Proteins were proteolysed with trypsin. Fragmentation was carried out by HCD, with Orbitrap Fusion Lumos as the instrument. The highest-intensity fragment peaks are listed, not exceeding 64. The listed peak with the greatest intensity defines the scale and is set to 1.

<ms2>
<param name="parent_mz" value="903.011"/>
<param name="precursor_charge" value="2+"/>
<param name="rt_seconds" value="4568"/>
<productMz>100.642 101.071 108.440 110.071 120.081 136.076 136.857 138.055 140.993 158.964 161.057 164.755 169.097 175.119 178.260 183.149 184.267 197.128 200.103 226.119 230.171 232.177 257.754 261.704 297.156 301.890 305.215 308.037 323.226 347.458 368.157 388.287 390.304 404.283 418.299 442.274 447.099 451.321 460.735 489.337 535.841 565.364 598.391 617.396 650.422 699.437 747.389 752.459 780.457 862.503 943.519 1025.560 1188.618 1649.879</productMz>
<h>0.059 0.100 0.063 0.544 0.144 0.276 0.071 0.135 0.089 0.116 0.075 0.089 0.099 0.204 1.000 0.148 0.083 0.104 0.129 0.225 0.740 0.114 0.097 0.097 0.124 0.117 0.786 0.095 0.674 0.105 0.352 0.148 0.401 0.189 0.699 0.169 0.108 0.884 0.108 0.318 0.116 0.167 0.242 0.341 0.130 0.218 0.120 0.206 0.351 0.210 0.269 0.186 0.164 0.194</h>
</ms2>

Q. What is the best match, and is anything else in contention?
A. [TMTpro]-IAQYYYTFK[TMTpro]
Certainty: 0.99

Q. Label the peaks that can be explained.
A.
y1	451.321
cleaved tag	305.215
b1	418.299
a1	390.304
b4	780.457
b3	617.396
b2	489.337
imm Y	136.076
b5	943.519
y2	598.391
y3	699.437
y4	862.503
a4	752.459
y5	1025.560
y6	1188.618
imm F	120.081
imm Q	101.071

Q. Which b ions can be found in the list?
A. b1, b2, b3, b4 and b5.

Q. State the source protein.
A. Coagulation factor XIII B chain (F13b, Q07968), residues 36 to 44.

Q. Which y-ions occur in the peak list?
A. y1, y2, y3, y4, y5 and y6.

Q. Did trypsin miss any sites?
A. Missed sites: 0.